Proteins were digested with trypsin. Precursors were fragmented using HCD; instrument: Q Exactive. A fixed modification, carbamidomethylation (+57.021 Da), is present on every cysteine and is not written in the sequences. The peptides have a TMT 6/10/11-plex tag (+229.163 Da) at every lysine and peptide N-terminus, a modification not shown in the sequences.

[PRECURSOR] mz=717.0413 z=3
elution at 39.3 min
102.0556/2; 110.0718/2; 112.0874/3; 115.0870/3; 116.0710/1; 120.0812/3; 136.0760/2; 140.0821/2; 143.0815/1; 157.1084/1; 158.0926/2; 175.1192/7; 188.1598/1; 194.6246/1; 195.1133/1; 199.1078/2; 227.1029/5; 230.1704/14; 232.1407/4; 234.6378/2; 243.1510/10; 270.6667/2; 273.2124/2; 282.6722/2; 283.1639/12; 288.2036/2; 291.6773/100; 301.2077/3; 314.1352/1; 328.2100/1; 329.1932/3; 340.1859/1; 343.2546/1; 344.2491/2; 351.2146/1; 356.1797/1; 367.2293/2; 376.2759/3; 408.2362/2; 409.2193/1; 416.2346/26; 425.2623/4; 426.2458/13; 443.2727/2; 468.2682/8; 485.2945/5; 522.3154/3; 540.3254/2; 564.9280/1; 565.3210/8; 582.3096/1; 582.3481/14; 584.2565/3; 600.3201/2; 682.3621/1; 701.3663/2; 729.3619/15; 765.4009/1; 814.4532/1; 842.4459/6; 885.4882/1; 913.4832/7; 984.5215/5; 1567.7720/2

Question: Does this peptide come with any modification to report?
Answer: No, there is none to report.

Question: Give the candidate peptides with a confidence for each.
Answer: ADPSELAAPELEDPPRGR
Chance of being right: 99%

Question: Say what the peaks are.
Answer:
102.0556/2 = immonium E; 110.0718/2 = unassigned; 112.0874/3 = immonium R-NH3; 115.0870/3 = internal AA-CO; 116.0710/1 = unassigned; 120.0812/3 = unassigned; 136.0760/2 = unassigned; 140.0821/2 = unassigned; 143.0815/1 = internal AA; 157.1084/1 = y1-H2O; 158.0926/2 = y1-NH3; 175.1192/7 = y1; 188.1598/1 = unassigned; 194.6246/1 = y3 2+; 195.1133/1 = internal PP; 199.1078/2 = internal PE-CO; 227.1029/5 = internal PE; 230.1704/14 = whole tag; 232.1407/4 = y2; 234.6378/2 = y4-NH3 2+; 243.1510/10 = y4 2+; 270.6667/2 = unassigned; 273.2124/2 = a1; 282.6722/2 = unassigned; 283.1639/12 = y5-NH3 2+; 288.2036/2 = unassigned; 291.6773/100 = y5 2+; 301.2077/3 = b1; 314.1352/1 = internal PSE; 328.2100/1 = unassigned; 329.1932/3 = unassigned; 340.1859/1 = y6-H2O 2+; 343.2546/1 = unassigned; 344.2491/2 = unassigned; 351.2146/1 = internal PPR; 356.1797/1 = unassigned; 367.2293/2 = unassigned; 376.2759/3 = unassigned; 408.2362/2 = internal PPRG; 409.2193/1 = unassigned; 416.2346/26 = b2; 425.2623/4 = unassigned; 426.2458/13 = unassigned; 443.2727/2 = unassigned; 468.2682/8 = y4-NH3; 485.2945/5 = y4; 522.3154/3 = unassigned; 540.3254/2 = unassigned; 564.9280/1 = unassigned; 565.3210/8 = y5-NH3; 582.3096/1 = b4-H2O; 582.3481/14 = y5; 584.2565/3 = internal PELED; 600.3201/2 = b4; 682.3621/1 = unassigned; 701.3663/2 = a5; 729.3619/15 = b5; 765.4009/1 = unassigned; 814.4532/1 = a6; 842.4459/6 = b6; 885.4882/1 = a7; 913.4832/7 = b7; 984.5215/5 = b8; 1567.7720/2 = b13

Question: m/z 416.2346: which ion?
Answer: m/z 416.2346 is assigned as b2, that is, the first 2 residues (AD), charge 1+.

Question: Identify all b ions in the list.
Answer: b1, b2, b4, b5, b6, b7, b8 and b13.

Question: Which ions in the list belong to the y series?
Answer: y1, y2, y3, y4 and y5.

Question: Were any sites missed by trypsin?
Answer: Missed sites: 1, after R16.